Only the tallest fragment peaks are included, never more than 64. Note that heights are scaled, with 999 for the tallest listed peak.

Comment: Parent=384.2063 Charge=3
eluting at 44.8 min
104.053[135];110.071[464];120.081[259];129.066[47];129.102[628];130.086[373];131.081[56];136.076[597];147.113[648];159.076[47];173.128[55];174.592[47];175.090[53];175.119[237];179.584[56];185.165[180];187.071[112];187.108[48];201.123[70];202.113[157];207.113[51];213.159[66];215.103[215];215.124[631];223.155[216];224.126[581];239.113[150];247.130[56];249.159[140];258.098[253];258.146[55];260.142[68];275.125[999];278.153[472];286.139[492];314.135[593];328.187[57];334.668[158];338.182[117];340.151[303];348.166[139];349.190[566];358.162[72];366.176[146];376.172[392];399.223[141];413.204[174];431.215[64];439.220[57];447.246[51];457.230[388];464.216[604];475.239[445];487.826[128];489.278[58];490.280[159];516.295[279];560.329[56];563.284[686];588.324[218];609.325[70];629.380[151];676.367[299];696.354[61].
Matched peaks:
M immonium	104.053
H immonium	110.071
y1-H2O	129.102
y1-NH3	130.086
y1	147.113
internal S[Formyl]A-CO	159.076
internal TV-CO	173.128
b3-H2O(2+)	179.584
internal VI-CO	185.165
internal S[Formyl]A	187.071
internal VS[Formyl]-CO	187.108
internal TV	201.123
internal VI	213.159
internal VS[Formyl]	215.103
internal HT	239.113
a2	247.130
y2-H2O	260.142
b2	275.125
y2	278.153
internal VS[Formyl]A	286.139
internal IVS[Formyl]	328.187
internal HTV	338.182
y3	349.190
b3-H2O	358.162
b3	376.172
internal IVS[Formyl]A	399.223
a4	447.246
b4-H2O	457.230
y4	464.216
b4	475.239
a5	560.329
y5	563.284
b5	588.324
y6	676.367
Possible peptides:
1. HHTVIVS[Formyl]AMK (0.90)
PTMs: formylation on S7 | Formula: C50H83N15O14S | Monoisotopic mass: 1149.5965 Da | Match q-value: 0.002 | Residues whose order the peaks leave open: none

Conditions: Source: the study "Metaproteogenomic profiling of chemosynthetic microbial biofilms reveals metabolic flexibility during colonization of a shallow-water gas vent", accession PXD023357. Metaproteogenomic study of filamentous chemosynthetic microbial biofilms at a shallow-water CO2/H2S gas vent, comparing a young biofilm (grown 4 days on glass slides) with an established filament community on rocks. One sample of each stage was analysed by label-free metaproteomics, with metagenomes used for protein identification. Peptides were produced with trypsin as the protease.